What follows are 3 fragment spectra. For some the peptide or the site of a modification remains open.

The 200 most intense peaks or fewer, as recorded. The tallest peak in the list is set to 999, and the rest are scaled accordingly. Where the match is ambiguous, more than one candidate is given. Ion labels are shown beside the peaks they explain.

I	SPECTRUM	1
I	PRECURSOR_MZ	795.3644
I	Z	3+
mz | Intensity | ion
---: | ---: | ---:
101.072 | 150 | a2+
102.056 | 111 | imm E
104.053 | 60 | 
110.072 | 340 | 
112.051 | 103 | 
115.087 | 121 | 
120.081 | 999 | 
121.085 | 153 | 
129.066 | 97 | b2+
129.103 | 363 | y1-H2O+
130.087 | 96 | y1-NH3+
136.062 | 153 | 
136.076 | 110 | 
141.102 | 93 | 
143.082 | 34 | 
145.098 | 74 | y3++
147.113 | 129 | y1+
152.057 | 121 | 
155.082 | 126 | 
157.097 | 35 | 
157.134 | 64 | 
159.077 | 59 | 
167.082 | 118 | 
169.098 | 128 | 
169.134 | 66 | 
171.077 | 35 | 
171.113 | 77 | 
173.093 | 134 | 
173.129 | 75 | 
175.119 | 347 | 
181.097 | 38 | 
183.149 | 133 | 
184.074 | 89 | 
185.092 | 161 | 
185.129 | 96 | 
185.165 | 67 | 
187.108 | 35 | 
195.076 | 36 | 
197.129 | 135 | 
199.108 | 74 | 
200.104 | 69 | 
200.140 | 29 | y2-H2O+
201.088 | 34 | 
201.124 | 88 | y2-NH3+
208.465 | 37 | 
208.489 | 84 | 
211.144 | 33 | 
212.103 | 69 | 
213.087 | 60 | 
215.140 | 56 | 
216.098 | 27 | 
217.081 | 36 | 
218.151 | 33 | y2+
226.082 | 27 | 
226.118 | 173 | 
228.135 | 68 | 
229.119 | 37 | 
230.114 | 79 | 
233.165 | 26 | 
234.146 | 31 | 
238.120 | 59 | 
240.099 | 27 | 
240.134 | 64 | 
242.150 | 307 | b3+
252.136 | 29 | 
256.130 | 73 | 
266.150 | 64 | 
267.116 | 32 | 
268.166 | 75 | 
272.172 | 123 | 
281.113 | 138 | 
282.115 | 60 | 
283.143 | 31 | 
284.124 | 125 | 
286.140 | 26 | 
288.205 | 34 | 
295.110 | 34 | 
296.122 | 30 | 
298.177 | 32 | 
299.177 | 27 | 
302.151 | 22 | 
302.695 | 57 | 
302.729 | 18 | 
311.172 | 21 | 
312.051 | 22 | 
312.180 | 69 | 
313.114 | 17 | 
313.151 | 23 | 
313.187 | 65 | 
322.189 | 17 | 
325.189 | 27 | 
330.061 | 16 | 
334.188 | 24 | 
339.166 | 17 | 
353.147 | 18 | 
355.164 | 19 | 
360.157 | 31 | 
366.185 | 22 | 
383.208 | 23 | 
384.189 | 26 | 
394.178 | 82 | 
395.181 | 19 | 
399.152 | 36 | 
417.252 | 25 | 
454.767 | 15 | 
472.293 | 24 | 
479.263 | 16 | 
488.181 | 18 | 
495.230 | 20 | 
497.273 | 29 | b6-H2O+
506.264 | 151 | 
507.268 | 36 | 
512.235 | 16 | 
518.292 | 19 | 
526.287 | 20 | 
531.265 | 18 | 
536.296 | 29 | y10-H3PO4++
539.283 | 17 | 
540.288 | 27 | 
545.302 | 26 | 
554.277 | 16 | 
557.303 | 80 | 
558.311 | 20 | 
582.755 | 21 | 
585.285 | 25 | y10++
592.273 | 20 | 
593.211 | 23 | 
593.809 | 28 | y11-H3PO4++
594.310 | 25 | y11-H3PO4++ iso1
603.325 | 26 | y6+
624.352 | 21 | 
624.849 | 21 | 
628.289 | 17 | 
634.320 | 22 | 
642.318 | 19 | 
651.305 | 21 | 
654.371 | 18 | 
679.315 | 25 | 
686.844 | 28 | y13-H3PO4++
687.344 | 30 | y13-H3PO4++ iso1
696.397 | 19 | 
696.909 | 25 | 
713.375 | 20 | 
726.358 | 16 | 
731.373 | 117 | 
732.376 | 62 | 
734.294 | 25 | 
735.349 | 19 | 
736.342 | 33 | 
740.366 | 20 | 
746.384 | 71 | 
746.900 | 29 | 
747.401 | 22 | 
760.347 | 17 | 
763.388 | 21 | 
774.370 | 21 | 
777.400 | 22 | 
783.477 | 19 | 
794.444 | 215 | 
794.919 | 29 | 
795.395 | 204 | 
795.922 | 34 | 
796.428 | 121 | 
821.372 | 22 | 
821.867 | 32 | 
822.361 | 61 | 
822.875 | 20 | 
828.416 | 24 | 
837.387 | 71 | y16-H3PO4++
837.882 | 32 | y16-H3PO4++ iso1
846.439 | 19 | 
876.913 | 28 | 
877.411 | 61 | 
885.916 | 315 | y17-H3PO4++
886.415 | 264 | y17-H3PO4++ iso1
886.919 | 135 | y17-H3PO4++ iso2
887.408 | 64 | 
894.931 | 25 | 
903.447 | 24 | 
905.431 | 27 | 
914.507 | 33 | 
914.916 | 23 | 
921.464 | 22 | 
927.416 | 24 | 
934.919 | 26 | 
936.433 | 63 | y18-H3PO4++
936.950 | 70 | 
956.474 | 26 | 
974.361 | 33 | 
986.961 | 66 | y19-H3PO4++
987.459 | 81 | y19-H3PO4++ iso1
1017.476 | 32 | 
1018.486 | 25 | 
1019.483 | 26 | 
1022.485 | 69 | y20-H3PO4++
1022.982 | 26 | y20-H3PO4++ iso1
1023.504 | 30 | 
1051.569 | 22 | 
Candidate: GALATTPGEDADDSRRS(+79.97)WGAAAK at M+1, probability 50% or GALATTPGEDADDS(+79.97)RRSWGAAAK at M+1, probability 30%
The peaks do not settle the modification site.

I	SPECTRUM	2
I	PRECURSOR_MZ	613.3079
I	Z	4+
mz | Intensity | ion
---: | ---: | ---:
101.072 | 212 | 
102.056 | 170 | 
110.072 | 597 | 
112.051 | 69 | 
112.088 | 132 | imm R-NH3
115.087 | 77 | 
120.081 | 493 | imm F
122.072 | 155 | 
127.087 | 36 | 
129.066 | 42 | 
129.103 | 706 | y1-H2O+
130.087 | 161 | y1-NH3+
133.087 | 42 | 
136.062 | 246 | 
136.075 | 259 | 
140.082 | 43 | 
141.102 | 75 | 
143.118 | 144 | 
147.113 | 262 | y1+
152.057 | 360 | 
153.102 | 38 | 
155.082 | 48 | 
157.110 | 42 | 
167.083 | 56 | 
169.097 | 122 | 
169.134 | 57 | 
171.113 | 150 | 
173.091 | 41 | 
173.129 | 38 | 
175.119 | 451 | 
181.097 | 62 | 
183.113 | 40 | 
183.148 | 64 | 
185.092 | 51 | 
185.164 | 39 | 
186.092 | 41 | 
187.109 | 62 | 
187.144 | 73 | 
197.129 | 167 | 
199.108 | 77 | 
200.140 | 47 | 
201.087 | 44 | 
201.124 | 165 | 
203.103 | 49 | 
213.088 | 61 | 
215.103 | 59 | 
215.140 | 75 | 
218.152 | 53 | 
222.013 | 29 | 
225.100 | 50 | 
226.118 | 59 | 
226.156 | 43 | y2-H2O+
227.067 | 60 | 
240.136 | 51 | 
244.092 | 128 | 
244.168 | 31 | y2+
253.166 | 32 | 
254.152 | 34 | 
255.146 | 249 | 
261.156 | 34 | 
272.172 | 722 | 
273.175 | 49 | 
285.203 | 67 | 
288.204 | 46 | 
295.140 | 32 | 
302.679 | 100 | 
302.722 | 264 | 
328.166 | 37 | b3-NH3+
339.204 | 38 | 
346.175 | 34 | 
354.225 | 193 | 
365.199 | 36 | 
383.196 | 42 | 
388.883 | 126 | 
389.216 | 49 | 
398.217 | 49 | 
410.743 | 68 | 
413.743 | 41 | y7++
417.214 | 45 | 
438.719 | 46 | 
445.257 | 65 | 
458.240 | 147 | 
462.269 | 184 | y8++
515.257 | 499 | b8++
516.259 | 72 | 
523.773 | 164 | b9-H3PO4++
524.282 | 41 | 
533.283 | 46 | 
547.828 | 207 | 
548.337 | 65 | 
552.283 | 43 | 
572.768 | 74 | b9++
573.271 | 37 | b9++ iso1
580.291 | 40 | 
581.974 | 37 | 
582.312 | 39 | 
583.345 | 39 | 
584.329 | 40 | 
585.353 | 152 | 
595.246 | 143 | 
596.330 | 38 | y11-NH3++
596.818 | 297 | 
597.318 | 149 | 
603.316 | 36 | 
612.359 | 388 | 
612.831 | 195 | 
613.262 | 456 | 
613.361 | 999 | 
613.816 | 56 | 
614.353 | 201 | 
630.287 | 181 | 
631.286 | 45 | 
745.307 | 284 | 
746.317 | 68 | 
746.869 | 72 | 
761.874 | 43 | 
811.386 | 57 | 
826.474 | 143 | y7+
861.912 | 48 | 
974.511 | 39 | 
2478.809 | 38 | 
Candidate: TSRS(+79.97)FTRLDPPSTPPDITRPK at M+1, probability 30% or TS(+79.97)RSFTRLDPPSTPPDITRPK at M+1, probability 30% or TSRSFT(+79.97)RLDPPSTPPDITRPK at M+1, probability 15% or T(+79.97)SRSFTRLDPPSTPPDITRPK at M+1, probability 5%
The peaks do not settle the modification site.
Protein match: VPS9 domain-containing protein (NCU06435, U9W2R8)

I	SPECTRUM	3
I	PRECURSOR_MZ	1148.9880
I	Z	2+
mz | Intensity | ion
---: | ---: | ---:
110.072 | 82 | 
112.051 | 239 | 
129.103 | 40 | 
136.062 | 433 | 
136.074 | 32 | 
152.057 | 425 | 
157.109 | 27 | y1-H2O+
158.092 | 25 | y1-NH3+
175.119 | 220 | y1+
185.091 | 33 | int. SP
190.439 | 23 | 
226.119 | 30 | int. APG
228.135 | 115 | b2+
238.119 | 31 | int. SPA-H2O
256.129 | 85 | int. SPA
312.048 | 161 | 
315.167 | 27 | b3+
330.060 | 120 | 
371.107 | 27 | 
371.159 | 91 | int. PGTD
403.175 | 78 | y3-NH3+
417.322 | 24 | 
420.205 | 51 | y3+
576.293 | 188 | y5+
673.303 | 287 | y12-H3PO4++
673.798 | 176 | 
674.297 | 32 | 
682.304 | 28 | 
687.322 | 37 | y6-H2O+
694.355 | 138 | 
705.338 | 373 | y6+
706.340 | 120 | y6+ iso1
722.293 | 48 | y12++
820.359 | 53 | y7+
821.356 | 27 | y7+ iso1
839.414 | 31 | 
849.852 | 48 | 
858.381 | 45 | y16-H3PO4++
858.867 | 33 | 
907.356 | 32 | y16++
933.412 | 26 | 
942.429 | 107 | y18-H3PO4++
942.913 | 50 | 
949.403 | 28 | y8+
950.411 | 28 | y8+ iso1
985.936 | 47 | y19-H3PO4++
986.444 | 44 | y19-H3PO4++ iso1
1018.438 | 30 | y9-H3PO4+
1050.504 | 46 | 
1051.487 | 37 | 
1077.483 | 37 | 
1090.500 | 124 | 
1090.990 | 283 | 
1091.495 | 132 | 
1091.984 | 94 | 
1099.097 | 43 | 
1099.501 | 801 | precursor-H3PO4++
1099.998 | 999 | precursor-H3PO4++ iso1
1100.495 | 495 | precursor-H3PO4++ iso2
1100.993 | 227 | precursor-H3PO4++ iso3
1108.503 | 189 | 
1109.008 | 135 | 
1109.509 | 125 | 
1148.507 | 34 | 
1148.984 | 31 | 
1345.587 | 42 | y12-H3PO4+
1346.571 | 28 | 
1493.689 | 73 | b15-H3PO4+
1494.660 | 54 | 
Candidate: LNSPAPGTDGRNS(+79.97)EDEGVNMR at M+1, probability 98%
Formula: C87H143N30O39PS
Calculated mass: 2294.9587 Da
Backbone bonds with an ion: 10 of 20
Protein match: Conserved oligomeric Golgi complex subunit 4 (NCU11246, A7UW80)

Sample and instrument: This sample is of Neurospora crassa origin. Digested with trypsin. Measurements were performed with Q Exactive as the instrument.